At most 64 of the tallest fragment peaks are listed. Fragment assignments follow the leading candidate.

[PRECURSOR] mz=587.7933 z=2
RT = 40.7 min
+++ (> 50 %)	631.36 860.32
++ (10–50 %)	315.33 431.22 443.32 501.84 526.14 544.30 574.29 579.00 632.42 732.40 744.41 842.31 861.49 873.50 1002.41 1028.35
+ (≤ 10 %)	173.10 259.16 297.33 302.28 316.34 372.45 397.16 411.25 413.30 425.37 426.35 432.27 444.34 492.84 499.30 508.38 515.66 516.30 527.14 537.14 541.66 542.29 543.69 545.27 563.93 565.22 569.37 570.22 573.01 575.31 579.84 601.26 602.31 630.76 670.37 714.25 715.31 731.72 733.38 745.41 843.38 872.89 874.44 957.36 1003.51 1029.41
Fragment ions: 173.10 b2, 302.28 b3, 315.33 y3, 413.30 b4-H2O, 425.37 y4-H2O, 426.35 y4-NH3, 431.22 b4, 432.27 b4 isotope, 443.32 y4, 444.34 y4 isotope, 501.84 y9^2, 516.30 a5, 544.30 b5, 545.27 b5 isotope, 574.29 y5, 575.31 y5 isotope, 579.00 prec-H2O^2, 601.26 b6, 602.31 b6 isotope, 631.36 y6, 632.42 y6 isotope, 714.25 b7-H2O, 715.31 b7-H2O isotope, 732.40 b7, 733.38 b7 isotope, 744.41 y7, 745.41 y7 isotope, 842.31 b8-H2O, 860.32 b8, 861.49 b8 isotope, 873.50 y8, 874.44 y8 isotope, 1002.41 y9, 1003.51 y9 isotope
Interpretation: TAEELGMQPAK, 0.99
Modifications: none; Precursor mass error: +1.8 ppm; Share of listed intensity explained: 82%; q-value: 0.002; Protein match: Flagellar filament 41 kDa core protein (fla, P11089); Protein positions: 147-157; Protein's organism: Borreliella burgdorferi; Measured neutral mass: 1173.572 Da; Order taken from the database: T1-A2, P9-K11

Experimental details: The sample was prepared from Borreliella burgdorferi. Recorded for this sample: run type: fraction series; strain: B31-5A4; material: cell lysate; medium: BSK-II medium; extract: glycerol gradient 10-40% fraction; fraction: fraction 2. Cleaved with trypsin. These are CID spectra acquired on LTQ Orbitrap Velos. MS2 resolution: low (0.5 m/z tolerance).